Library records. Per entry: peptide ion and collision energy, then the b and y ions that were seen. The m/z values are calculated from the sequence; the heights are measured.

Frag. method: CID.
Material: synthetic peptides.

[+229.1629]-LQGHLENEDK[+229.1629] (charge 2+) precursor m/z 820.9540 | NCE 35
343.25 21 b1
376.28 93 y1
471.31 30 b2
488.76 2 y6²⁺
491.30 21 y2
528.33 18 b3
557.29 4 y7²⁺
585.80 2 y8²⁺
620.35 10 y3
633.32 2 b9²⁺
649.83 3 y9²⁺
665.39 36 b4
734.39 52 y4
778.48 30 b5
863.43 36 y5
907.52 40 b6
976.51 39 y6
1021.56 13 b7
1113.57 20 y7
1150.61 19 b8
1170.60 36 y8
1265.63 100 b9
1298.65 11 y9

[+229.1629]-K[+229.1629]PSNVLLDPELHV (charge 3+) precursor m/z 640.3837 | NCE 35
255.15 7 y2
294.22 1 b1²⁺
368.23 5 y3
443.28 3 b4²⁺
492.82 5 b5²⁺
549.36 8 b6²⁺
587.43 4 b1
594.32 37 y5
605.90 11 b7²⁺
618.34 4 y11²⁺
663.41 100 b8²⁺
776.46 48 b10²⁺
822.44 2 y7
833.00 41 b11²⁺
1210.79 1 b7
1325.82 2 b8

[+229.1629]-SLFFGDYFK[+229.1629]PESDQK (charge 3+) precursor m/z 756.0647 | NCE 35
239.12 2 y4²⁺
275.17 7 y2
317.20 2 b1
430.29 4 b2
477.23 5 y4
530.80 6 y7²⁺
577.35 5 b3
604.33 5 y8²⁺
606.27 4 y5
685.86 21 y9²⁺
703.33 28 y6
724.42 24 b4
743.37 5 y10²⁺
771.89 1 y11²⁺
781.44 4 b5
782.43 79 b9²⁺
845.42 3 y12²⁺
895.48 19 b11²⁺
896.47 32 b6
918.95 2 y13²⁺
939.00 5 b12²⁺
975.50 2 y14²⁺
996.51 100 b13²⁺
1059.53 5 b7
1060.58 18 y7
1206.60 5 b8
1207.65 4 y8

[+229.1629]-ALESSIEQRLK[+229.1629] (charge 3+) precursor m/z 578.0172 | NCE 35
301.21 5 b1
323.23 1 y3²⁺
376.28 20 y1
387.26 100 y4²⁺
414.29 4 b2
451.78 2 y5²⁺
489.36 21 y2
543.33 15 b3
551.84 1 y7²⁺
595.36 25 y8²⁺
622.35 16 b9²⁺
630.37 3 b4
659.88 3 y9²⁺
678.89 9 b10²⁺
716.42 17 y10²⁺
717.40 14 b5
773.52 3 y4
830.48 7 b6
959.52 27 b7